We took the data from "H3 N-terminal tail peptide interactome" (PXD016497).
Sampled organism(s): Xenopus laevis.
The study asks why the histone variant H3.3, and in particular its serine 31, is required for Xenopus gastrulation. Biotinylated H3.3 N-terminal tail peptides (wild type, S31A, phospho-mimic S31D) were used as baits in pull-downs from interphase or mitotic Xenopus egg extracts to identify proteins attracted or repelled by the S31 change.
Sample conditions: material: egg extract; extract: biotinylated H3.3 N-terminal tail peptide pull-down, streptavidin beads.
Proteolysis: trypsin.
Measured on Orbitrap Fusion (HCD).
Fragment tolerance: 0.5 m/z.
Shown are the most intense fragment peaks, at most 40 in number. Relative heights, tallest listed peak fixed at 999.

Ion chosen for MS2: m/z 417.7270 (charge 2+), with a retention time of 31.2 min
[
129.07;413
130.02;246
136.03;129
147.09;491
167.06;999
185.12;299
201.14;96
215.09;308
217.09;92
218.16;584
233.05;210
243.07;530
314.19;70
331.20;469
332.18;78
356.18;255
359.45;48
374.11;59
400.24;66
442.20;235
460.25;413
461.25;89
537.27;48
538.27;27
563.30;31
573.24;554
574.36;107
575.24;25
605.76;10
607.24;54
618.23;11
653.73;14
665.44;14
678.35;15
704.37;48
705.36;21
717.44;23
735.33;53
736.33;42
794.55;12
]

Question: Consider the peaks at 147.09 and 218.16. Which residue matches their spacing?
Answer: A gap of 71.07 fits alanine (A), residue mass 71.04.

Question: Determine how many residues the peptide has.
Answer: Peptide length = 7 residues.

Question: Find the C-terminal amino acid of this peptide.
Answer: Lysine, symbol K.

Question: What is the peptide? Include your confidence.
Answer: ESPFRAK (strong); alternatively EMLELAK picked at isotope +1 (very weak)
More than one peptide fits the precursor and some of the fragments.

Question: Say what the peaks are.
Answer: 129.07 is y_1-H2O; 147.09 is y_1; 201.14 is y_2-NH3; 217.09 is b_2; 218.16 is y_2; 314.19 is b_3; 356.18 is y_3-H2O; 374.11 is y_3; 461.25 is b_4

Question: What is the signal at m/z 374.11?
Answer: mz=374.11; ion=y_3; description=the last 3 residues (RAK), charge 1+

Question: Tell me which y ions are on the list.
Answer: y1, y2 and y3.

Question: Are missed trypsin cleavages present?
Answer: 1; cleavage was missed after R5.